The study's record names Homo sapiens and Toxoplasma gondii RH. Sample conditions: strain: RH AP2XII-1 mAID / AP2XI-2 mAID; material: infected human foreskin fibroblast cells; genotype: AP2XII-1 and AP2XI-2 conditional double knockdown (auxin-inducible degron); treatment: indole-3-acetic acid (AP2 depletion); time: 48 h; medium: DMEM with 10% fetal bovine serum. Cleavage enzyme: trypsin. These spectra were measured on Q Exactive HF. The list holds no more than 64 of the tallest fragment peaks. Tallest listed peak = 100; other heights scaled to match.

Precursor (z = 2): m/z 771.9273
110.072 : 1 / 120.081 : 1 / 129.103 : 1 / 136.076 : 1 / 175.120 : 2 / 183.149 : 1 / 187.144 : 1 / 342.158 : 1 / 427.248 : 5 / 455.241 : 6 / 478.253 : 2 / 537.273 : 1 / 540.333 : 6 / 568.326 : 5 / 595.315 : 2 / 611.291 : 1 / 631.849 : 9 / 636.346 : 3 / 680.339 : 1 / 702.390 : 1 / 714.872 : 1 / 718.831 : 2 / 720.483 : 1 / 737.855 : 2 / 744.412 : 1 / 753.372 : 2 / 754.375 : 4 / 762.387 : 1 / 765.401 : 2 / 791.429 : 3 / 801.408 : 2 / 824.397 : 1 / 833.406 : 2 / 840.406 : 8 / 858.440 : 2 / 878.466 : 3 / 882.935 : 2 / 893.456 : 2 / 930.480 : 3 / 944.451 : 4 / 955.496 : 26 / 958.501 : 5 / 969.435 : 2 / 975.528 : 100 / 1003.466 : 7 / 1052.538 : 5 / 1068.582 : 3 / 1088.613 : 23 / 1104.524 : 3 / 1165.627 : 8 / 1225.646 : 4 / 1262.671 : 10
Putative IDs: {"LGFHLPLEVAYQR": "firm, 99%"}
Modifications: none | Molecular formula: C73H111N19O18 | Calculated mass: 1541.8354 Da | Error: +3.0 ppm | Share of listed intensity explained: 56% | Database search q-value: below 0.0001 | Source protein: Plectin (PLEC, Q15149) | Observed mass: 1541.840 Da | Residues the ladder does not order: L1-H4, A10-Q12
Fragment assignments:
175.120 y_1
537.273 y_4
636.346 y_5
765.401 y_6
878.466 y_7
975.528 y_8
1088.613 y_9
455.241 b_4
568.326 b_5
958.501 y_8-17
427.248 a_4
540.333 a_5
342.158 GFH internal
110.072 imm H
120.081 imm F
136.076 imm Y